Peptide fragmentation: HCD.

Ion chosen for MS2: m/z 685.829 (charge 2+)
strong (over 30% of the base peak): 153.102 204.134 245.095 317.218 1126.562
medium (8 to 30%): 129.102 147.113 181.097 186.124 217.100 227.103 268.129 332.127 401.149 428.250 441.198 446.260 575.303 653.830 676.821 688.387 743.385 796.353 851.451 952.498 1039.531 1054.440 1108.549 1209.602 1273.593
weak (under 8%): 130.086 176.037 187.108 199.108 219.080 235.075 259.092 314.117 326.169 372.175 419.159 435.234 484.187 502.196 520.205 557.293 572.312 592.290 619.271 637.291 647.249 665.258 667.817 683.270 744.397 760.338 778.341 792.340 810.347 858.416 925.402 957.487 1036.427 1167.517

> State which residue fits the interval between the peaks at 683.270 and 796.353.
The spacing comes out at 113.083. That corresponds to leucine or isoleucine (L/I), residue mass 113.084.

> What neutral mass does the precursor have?
From (m/z − 1.00728) × 2 we get 1369.643 Da.

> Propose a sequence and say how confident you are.
  PM[+15.9949]SSTYIEELGK (99%)

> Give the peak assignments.
147.11: y1, 204.13: y2, 317.22: y3, 446.26: y4, 575.30: y5, 688.39: y6, 851.45: y7, 952.50: y8, 1039.53: y9, 1126.56: y10, 1273.59: y11, 245.10: b2, 332.13: b3, 419.16: b4, 520.21: b5, 683.27: b6, 796.35: b7, 925.40: b8, 1054.44: b9, 1167.52: b10, 129.10: y1-H2O, 130.09: y1-NH3, 186.12: y2-H2O, 187.11: y2-NH3, 428.25: y4-H2O, 557.29: y5-H2O, 1108.55: y10-H2O, 1209.60: y11-CH4SO, 181.10: b2-CH4SO, 268.13: b3-CH4SO, 314.12: b3-H2O, 401.15: b4-H2O, 502.20: b5-H2O, 619.27: b6-CH4SO, 665.26: b6-H2O, 778.34: b7-H2O, 1036.43: b9-H2O, 217.10: a2, 653.83: precursor-CH4SO^2, 676.82: precursor-H2O^2, 235.08: M[+15.9949]S internal, 259.09: EE internal, 372.18: IEE internal

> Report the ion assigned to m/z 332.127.
m/z 332.127 is identified as b3, representing the first 3 residues (PMS), charge 1+.

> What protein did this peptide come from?
Calpastatin (CAST, P20810), residues 185 to 196.